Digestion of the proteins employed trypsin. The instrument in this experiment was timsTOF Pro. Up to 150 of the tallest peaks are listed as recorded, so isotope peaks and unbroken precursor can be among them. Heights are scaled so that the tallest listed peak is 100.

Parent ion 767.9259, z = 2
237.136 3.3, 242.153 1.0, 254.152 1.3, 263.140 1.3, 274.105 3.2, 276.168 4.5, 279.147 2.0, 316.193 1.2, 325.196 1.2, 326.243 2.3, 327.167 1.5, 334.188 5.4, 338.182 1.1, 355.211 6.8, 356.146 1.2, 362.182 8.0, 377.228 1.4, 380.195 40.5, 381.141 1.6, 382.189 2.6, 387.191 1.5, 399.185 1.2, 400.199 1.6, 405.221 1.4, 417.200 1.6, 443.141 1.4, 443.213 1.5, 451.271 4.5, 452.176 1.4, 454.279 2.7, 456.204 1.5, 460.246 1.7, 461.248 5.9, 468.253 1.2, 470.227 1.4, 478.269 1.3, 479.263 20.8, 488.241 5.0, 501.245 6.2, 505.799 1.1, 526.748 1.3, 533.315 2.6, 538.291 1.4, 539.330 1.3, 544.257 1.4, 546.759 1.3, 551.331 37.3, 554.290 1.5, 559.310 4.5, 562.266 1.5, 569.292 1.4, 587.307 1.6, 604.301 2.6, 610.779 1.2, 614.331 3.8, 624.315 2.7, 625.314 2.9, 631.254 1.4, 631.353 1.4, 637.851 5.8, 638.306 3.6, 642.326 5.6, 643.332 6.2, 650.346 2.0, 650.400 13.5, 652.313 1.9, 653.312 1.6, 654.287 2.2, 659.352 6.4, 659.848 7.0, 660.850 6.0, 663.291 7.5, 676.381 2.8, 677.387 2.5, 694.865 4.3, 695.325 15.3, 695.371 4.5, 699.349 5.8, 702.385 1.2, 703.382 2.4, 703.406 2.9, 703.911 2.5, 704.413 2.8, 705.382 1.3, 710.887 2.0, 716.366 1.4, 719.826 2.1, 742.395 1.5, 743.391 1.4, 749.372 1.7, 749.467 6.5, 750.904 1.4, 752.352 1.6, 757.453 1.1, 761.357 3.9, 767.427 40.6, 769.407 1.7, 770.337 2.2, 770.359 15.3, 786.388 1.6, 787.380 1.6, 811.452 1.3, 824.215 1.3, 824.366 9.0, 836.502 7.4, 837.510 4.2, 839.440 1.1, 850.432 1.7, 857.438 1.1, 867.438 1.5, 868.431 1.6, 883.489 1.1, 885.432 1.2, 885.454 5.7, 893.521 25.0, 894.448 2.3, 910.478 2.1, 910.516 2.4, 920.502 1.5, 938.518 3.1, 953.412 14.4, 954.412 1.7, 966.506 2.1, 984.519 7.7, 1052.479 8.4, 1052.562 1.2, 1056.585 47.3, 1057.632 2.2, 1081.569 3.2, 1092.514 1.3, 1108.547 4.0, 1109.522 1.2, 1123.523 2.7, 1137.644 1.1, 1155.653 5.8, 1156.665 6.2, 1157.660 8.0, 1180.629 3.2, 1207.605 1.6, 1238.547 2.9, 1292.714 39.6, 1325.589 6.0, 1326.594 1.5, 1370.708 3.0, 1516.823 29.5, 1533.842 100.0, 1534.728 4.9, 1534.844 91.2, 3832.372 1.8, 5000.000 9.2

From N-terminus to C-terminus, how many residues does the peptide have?
Residues: 14.

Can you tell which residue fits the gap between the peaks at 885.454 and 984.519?
Measured gap 99.065 versus residue mass 99.068: a match to valine (V).

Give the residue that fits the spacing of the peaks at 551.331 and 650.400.
A difference of 99.069 is observed; it matches valine (V), residue mass 99.068.

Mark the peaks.
237.136 = int. HV | 263.140 = int. VY | 334.188 = int. PVH | 338.182 = y(3)-NH3 | 355.211 = y(3) | 362.182 = b(3)-H2O | 380.195 = b(3) | 400.199 = int. HVY | 451.271 = a(4) | 454.279 = y(4) | 461.248 = b(4)-H2O | 479.263 = b(4) | 551.331 = y(5) | 614.331 = a(5) | 624.315 = b(5)-H2O | 637.851 = y(12)-H2O++ | 642.326 = b(5) | 650.346 = b(12)-H2O++ | 650.400 = y(6) | 659.352 = b(12)++ | 659.848 = b(12)++ iso1 | 694.865 = b(13)++ | 695.371 = b(13)++ iso1 | 699.349 = b(6) | 703.406 = y(13)++ | 703.911 = y(13)++ iso1 | 704.413 = y(13)++ iso2 | 749.467 = y(7) | 786.388 = b(7) | 836.502 = y(8) | 837.510 = y(8) iso1 | 867.438 = b(8)-H2O | 885.454 = b(8) | 893.521 = y(9) | 966.506 = b(9)-H2O | 984.519 = b(9) | 1056.585 = y(10) | 1081.569 = b(10) | 1137.644 = y(11)-H2O | 1155.653 = y(11) | 1156.665 = y(11) iso1 | 1157.660 = y(11) iso2 | 1180.629 = b(11) | 1292.714 = y(12) | 1534.844 = prec

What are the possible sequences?
ELHVYGSVVPVHAK (high, 99%)

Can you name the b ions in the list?
b3, b4, b5, b6, b7, b8, b9, b10, b11, b12 and b13.